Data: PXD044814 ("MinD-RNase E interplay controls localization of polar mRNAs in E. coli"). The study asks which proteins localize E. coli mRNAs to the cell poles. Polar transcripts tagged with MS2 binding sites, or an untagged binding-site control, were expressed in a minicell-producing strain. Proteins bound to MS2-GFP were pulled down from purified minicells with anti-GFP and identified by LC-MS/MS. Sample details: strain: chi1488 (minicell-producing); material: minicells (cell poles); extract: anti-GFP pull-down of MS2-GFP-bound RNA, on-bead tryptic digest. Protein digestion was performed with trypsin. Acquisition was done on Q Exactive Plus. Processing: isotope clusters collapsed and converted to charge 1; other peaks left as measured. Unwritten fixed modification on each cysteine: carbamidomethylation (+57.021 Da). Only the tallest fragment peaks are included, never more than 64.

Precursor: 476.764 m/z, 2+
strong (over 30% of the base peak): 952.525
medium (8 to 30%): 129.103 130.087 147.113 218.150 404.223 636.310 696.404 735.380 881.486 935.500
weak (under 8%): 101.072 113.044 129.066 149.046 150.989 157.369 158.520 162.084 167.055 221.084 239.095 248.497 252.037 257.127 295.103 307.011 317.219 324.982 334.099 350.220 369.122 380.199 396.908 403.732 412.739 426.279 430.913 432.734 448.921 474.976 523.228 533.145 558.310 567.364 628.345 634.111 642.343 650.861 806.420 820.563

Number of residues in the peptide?
Peptide length = 9 residues.

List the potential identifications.
AGQEHLVAK
Assignment confidence: very strong, 99%
Other candidates: n/a

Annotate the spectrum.
147.113 (y1), 218.150 (y2), 317.219 (y3), 567.364 (y5), 696.404 (y6), 412.739 (y7^2+), 881.486 (y8), 129.066 (b2), 257.127 (b3), 523.228 (b5), 636.310 (b6), 735.380 (b7), 806.420 (b8), 129.103 (y1-H2O), 130.087 (y1-NH3), 403.732 (y7-H2O^2+), 404.223 (y7-NH3^2+), 432.734 (y8-NH3^2+), 101.072 (a2), 952.525 (precursor), 350.220 (int HLV)

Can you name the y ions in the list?
y1, y2, y3, y5, y6, y7 and y8.